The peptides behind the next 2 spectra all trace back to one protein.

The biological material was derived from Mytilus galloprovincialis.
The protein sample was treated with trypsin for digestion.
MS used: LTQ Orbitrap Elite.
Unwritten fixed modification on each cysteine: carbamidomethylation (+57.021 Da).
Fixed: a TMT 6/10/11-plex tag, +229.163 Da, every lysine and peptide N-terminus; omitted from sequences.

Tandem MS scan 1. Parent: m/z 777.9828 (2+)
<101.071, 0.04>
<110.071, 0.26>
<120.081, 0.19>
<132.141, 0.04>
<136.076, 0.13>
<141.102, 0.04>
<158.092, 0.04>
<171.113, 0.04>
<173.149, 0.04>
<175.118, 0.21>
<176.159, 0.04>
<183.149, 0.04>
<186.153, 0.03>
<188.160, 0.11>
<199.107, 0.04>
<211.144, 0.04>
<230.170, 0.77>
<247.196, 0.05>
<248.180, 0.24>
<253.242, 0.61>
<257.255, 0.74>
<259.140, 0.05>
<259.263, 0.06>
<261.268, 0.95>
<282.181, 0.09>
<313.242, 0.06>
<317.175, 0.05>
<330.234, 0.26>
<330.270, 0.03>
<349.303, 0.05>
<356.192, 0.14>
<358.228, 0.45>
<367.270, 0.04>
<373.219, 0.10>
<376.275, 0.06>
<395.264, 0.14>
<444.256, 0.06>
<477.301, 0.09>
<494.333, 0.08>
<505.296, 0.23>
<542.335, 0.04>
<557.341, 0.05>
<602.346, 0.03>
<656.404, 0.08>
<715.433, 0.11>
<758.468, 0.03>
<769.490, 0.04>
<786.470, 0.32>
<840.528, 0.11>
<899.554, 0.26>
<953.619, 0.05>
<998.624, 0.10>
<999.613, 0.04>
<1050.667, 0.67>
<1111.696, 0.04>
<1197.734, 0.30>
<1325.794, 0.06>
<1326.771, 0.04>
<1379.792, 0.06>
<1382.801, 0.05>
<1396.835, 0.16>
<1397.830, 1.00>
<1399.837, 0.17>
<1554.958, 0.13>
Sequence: QFPLALVLAPTR [0.99]
Peak assignments: 175.12 y1+; 373.22 y3+; 444.26 y4+; 557.34 y5+; 656.40 y6+; 769.49 y7+; 840.53 y8+; 953.62 y9+; 1050.67 y10+; 1197.73 y11+; 358.23 b1+; 505.30 b2+; 602.35 b3+; 715.43 b4+; 786.47 b5+; 899.55 b6+; 998.62 b7+; 1111.70 b8+; 158.09 y1-NH3+; 259.14 y2-NH3+; 356.19 y3-NH3+; 330.23 a1+; 1554.96 precursor+; 282.18 internal PLA; 395.26 internal PLAL; 494.33 internal PLALV; 101.07 immonium Q; 120.08 immonium F; 230.17 intact tag

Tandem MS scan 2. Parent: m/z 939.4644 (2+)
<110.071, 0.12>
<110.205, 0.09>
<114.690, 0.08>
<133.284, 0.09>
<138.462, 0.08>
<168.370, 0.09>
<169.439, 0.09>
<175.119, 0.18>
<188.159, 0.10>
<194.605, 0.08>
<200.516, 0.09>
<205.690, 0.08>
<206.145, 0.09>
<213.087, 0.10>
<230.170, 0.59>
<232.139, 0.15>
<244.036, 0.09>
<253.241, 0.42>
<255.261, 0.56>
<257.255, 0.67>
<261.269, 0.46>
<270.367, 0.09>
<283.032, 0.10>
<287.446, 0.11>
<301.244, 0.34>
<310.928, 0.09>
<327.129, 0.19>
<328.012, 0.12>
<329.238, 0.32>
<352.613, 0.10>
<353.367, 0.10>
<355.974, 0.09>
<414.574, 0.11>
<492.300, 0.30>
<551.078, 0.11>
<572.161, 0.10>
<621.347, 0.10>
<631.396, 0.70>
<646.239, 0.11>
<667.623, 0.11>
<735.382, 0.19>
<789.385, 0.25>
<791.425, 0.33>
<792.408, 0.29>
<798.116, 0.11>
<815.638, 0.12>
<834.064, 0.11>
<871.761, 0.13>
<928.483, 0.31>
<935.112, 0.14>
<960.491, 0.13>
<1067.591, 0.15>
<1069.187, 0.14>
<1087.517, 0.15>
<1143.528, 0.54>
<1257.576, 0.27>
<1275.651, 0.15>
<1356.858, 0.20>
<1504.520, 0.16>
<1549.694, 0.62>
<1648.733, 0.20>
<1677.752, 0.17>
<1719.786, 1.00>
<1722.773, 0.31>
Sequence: VYENGPAEQTAQEGR [0.99]
Peak assignments: 175.12 y1+; 232.14 y2+; 789.39 y7+; 1143.53 y11+; 1257.58 y12+; 1549.69 y14+; 329.24 b1+; 492.30 b2+; 621.35 b3+; 735.38 b4+; 792.41 b5+; 960.49 b7+; 301.24 a1+; 230.17 intact tag

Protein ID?
RNA helicase (MGAL_10B055358, A0A8B6C6W9).

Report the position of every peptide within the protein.
VYENGPAEQTAQEGR (410-424), QFPLALVLAPTR (431-442).

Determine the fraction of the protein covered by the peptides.
27 of 820 residues; coverage 3%.